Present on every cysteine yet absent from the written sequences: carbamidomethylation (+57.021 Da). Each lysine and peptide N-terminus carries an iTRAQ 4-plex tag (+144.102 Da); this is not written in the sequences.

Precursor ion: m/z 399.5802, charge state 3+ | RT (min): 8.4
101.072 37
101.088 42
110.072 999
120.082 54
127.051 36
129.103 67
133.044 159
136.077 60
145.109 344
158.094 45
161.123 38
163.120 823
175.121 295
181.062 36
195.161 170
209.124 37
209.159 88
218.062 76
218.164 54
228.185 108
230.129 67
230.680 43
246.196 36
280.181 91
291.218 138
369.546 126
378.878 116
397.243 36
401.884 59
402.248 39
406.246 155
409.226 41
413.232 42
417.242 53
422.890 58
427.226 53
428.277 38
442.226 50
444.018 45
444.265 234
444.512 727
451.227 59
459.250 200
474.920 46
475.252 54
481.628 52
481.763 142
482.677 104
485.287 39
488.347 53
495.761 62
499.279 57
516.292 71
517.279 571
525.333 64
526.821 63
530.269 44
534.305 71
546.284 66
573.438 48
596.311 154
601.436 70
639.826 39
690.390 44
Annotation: 110.072 immonium H, 145.109 cleaved tag, 175.121 y1, 459.250 y3, 596.311 y4, 209.159 b1++, 601.436 b3, 230.129 y3++, 120.082 immonium F, 488.347 b2, 442.226 y3-NH3, 573.438 a3, 158.094 y1-NH3
Candidate: KALHHFR, strong, 90%
PTMs: only the fixed ones; Elemental formula: C50[13C]6H89N17[15N]2O10; Calculated monoisotopic mass: 1195.7182 Da; Bond coverage: 5 of 6; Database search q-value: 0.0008; Source protein: DNA-directed RNA polymerase I subunit RPA1 (POLR1A, O95602); Measured neutral mass: 1195.719 Da; Order not shown by the fragments: H5-F6

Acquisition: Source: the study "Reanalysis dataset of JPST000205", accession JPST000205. Sample from Homo sapiens. Sample details: strain: HCT116; material: cells; health: colorectal cancer; itraq mix: metastatic clone (116, 117) vs non-metastatic parent clone (114, 115). Digestion enzyme: trypsin. Instrument used: LTQ Orbitrap Velos.